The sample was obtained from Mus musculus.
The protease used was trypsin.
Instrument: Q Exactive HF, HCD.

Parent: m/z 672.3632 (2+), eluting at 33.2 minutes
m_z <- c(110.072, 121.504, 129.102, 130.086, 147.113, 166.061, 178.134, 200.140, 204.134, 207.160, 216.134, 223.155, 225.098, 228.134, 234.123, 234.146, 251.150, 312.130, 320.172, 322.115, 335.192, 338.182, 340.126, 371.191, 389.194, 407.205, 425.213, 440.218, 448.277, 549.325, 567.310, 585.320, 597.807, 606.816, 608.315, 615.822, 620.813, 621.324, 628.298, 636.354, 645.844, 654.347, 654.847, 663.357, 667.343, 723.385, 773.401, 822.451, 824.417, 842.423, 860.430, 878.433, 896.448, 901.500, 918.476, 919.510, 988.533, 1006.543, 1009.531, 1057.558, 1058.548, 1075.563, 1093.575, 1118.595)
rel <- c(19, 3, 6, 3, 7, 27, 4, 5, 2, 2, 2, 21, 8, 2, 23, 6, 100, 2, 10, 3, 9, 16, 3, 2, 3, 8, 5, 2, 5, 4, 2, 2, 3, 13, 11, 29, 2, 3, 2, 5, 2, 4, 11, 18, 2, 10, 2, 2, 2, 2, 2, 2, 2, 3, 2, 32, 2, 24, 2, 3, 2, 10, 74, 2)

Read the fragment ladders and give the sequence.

The neutral mass is 1342.712 Da for the 2+ precursor at m/z 672.3632.

For the y series, read from the C-terminus and start from water plus a proton (19.018):
y1 147.113: +128.095 = K
y2 234.146: +87.033 = S
y3 335.192: +101.046 = T
y4 448.277: +113.085 = L/I
y5 549.325: +101.048 = T
y6 636.354: +87.029 = S
y7 723.385: +87.031 = S
y8 822.451: +99.066 = V
y9 919.510: +97.059 = P
y10 1006.543: +87.033 = S
y11 1093.575: +87.032 = S
Mass difference, last y ion to MH+: 250.14 = a gap that may be H + L/I (this step gives no order)

b series, read from the N-terminus, beginning at a proton (1.007):
b2 251.150: +250.143 = a gap that may be H + L/I (this step gives no order)
b3 338.182: +87.032 = S
b4 425.213: +87.031 = S
b(n) 896.448: +471.235 = an unresolved gap
b(n) 1009.531: +113.083 = L/I
Step from the final b ion to the whole peptide (MH+ - H2O): 316.18 = an unresolved gap

The steps fix (250.143 Da)SSPVSSTLTSK, where a mass stands for residues that they leave open. L is written for L/I.

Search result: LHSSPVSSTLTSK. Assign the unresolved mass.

Gap 250.143 -> LH (250.143)
Peptide mass: 1342.709 Da (calculated).

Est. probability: 0.99
Matched peaks: 110.07 (immonium H), 129.10 (y1-H2O), 130.09 (y1-NH3), 147.11 (y1), 216.13 (y2-H2O), 223.16 (a2), 225.10 (internal HS), 234.15 (y2), 251.15 (b2), 312.13 (internal HSS), 320.17 (b3-H2O), 335.19 (y3), 338.18 (b3), 371.19 (internal SSPV), 389.19 (b8-H2O++), 407.21 (b4-H2O), 425.21 (b4), 448.28 (y4), 549.33 (y5), 585.32 (internal PVSSTL), 606.82 (y12-H2O++), 615.82 (y12++), 636.35 (y6), 663.36 (precursor-H2O++), 723.39 (y7), 822.45 (y8), 878.43 (b9-H2O), 896.45 (b9), 901.50 (y9-H2O), 919.51 (y9), 988.53 (y10-H2O), 1006.54 (y10), 1009.53 (b10), 1075.56 (y11-H2O), 1093.58 (y11)